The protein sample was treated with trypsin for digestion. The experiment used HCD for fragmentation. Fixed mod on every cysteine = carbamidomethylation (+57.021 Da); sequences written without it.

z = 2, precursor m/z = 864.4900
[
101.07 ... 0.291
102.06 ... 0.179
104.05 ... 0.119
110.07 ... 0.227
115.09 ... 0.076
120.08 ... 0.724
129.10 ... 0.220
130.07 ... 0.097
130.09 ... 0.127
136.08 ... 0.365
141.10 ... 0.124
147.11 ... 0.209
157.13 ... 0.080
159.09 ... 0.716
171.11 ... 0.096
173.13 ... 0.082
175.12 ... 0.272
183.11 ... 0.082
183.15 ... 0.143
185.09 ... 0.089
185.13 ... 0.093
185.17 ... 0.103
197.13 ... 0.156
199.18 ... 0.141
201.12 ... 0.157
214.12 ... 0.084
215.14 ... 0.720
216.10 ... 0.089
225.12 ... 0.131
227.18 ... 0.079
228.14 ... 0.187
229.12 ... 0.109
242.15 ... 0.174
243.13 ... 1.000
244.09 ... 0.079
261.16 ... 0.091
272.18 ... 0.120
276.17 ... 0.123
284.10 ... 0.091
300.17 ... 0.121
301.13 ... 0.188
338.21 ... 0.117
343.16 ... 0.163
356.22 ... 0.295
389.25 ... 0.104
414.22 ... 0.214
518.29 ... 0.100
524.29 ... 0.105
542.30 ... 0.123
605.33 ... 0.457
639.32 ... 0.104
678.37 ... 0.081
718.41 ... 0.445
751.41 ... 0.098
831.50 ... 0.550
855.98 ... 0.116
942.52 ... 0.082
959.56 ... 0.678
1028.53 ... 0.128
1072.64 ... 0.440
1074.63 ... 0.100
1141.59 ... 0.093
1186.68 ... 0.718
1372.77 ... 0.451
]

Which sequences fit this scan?
ELLWNLQLLSEITR 99%

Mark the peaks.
{"243.13": "b2+", "215.14": "a2+", "1186.68": "y10+", "159.09": "W immonium", "959.56": "y8+", "831.50": "y7+", "605.33": "y5+", "1372.77": "y11+", "718.41": "y6+", "1072.64": "y9+", "356.22": "b3+", "101.07": "Q immonium", "175.12": "y1+", "414.22": "int(LWN)", "301.13": "int(WN)", "228.14": "int(NL)", "102.06": "a1+", "242.15": "int(LQ)", "201.12": "int(LS)", "199.18": "int(LL-CO)", "225.12": "b2-H2O+", "542.30": "b4+", "276.17": "y2+", "300.17": "int(LW)", "272.18": "int(LW-CO)", "338.21": "b3-H2O+", "855.98": "p-NH3++", "524.29": "b4-H2O+", "389.25": "y3+", "639.32": "b5-NH3+", "518.29": "y4+", "183.11": "int(LS-H2O)", "173.13": "int(LS-CO)", "678.37": "y11-NH3++", "227.18": "int(LL)"}

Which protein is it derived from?
Proteasome activator complex subunit 4 (PSME4, Q14997), residues 672 to 685.